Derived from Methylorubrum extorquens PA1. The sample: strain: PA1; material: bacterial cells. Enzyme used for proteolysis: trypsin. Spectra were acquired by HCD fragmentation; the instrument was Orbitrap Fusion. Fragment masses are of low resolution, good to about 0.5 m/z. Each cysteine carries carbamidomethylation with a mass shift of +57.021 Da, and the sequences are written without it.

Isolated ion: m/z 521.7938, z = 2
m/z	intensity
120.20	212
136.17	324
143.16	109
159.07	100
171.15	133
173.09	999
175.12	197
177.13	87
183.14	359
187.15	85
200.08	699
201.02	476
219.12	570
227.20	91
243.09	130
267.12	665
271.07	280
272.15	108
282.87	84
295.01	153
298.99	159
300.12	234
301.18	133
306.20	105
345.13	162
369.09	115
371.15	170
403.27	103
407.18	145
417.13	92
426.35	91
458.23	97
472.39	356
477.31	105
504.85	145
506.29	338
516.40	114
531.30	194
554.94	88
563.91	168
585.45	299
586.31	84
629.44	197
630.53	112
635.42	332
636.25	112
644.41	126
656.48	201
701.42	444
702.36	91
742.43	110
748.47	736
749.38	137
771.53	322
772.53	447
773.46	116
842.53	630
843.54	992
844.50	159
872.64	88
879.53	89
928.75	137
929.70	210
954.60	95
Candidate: AQAAGLWGLR
Chance of being right: 99%
Mods: none
Elemental formula: C47H75N15O12
Monoisotopic mass: 1041.5720 Da
Precursor error: +1.0 ppm
Share of listed intensity explained: 29%
Organism: Methylorubrum extorquens
Stretches of unproven order: A1-Q2, G8-L9
Peak identities: 175.12 [y1+] | 345.13 [y3+] | 531.30 [y4+] | 644.41 [y5+] | 701.42 [y6+] | 772.53 [y7+] | 843.54 [y8+] | 200.08 [b2+] | 271.07 [b3+] | 183.14 [b2-NH3+] | 243.09 [a3+] | 159.07 [immonium W] | 702.36 [y6+ isotope] | 773.46 [y7+ isotope] | 844.50 [y8+ isotope]